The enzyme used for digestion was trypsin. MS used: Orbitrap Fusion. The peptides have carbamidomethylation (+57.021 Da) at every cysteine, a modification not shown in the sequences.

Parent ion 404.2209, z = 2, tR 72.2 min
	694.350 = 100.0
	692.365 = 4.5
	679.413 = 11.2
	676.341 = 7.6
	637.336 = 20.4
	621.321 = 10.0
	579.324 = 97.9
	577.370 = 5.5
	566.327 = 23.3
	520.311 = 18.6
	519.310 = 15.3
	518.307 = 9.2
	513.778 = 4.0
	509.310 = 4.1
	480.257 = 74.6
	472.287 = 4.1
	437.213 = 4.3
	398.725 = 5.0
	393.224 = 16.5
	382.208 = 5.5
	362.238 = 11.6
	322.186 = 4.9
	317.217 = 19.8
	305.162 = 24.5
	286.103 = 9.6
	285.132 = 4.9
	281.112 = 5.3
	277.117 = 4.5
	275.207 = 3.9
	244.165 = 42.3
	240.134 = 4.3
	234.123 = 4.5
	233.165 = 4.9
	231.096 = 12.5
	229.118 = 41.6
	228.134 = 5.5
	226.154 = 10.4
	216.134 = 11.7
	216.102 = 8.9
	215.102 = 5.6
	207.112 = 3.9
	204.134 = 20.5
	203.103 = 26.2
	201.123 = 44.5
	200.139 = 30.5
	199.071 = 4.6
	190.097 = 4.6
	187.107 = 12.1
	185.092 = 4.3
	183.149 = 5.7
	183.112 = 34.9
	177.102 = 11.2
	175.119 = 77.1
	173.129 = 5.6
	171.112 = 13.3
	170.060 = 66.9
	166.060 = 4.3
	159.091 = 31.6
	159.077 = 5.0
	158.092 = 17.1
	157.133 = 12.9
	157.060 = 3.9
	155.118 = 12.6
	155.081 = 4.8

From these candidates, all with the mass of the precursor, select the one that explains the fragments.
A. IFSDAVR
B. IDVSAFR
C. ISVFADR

B = IDVSAFR. b and y ions matched to peaks: 2 for A, 7 for B and 4 for C.

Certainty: 90%
Other possibilities: LDVSAFR (5%)
Annotation (top candidate): 158.092 is y1-NH3 | 159.077 is int. SA | 175.119 is y1 | 187.107 is int. VS | 201.123 is a2 | 215.102 is int. DV | 229.118 is b2 | 305.162 is y2-NH3 | 322.186 is y2 | 393.224 is y3 | 480.257 is y4 | 579.324 is y5 | 676.341 is y6-H2O | 694.350 is y6